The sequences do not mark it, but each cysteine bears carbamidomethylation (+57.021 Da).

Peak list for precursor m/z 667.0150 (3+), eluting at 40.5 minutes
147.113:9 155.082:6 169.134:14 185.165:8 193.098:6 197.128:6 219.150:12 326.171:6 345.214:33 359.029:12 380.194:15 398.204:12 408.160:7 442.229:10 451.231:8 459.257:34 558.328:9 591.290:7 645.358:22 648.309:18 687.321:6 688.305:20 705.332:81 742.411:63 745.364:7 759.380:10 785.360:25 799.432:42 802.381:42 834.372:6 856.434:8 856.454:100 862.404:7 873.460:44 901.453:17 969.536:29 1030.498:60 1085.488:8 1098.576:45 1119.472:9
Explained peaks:
856.454  y9
705.332  b7
742.411  y7
1030.498  b10
1098.576  y11
873.460  a9
799.432  y8
802.381  b8
459.257  y4
345.214  y3
969.536  y10
785.360  b8-NH3
645.358  y6
688.305  b7-NH3
648.309  internal PALHDN
901.453  b9
169.134  internal PV-CO
398.204  internal PSVN
442.229  y4-NH3
558.328  y5
147.113  y1
451.231  b9 2+
591.290  b6
326.171  internal PVE
687.321  b7-H2O
197.128  internal PV
155.082  b2
Proposed peptides: {"GPALHDNPVELGGPSVNPTK": "very strong, 99%"}
Modifications: none
Elemental formula: C87H139N25O29
Theoretical neutral mass: 1998.0171 Da
Precursor error: +3.1 ppm
Cleavages seen: 14 of 19
Protein match: V-type ATP synthase beta chain (atpB, A0A0B7GT84)
Position in protein: 97-116
Precursor neutral mass: 1998.023 Da
Order taken from the database: G1-P2, A3-D6, P18-T19

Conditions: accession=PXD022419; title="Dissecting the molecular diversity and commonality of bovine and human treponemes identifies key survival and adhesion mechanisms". Recorded for this sample: organism: Treponema phagedenis; material: cell pellet. The protease here was trypsin. Note that the instrument was Q Exactive.